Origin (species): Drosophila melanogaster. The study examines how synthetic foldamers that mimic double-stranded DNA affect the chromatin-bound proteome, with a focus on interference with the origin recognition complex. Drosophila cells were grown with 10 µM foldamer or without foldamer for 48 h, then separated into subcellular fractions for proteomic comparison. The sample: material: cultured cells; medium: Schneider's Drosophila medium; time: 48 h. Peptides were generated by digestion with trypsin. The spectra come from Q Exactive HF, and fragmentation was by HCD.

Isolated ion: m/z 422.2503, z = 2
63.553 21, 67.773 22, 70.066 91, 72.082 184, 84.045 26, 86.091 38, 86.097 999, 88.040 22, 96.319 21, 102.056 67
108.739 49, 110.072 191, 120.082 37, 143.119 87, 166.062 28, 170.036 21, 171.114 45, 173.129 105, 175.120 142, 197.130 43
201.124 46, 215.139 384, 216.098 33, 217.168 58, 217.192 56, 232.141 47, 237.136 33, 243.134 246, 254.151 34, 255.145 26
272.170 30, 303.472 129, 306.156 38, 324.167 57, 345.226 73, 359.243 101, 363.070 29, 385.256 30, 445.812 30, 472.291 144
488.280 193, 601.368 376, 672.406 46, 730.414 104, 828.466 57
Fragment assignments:
* 175.120 = y1
* 359.243 = y3
* 488.280 = y4
* 601.368 = y5
* 730.414 = y6
* 243.134 = b2
* 215.139 = a2
* 84.045 = imm. E-H2O
* 86.097 = imm. L/I
* 102.056 = imm. E
Peptide matches:
- LEIELAR 98%
Modified residues: none | Chemical formula: C37H66N10O12 | Calculated monoisotopic mass: 842.4862 Da | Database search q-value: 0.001 | Protein match: Kinesin heavy chain (Khc, P17210) | Position in protein: 369-375 | Taxon: Drosophila melanogaster | Observed mass: 842.486 Da | Stretches of unproven order: L5-A6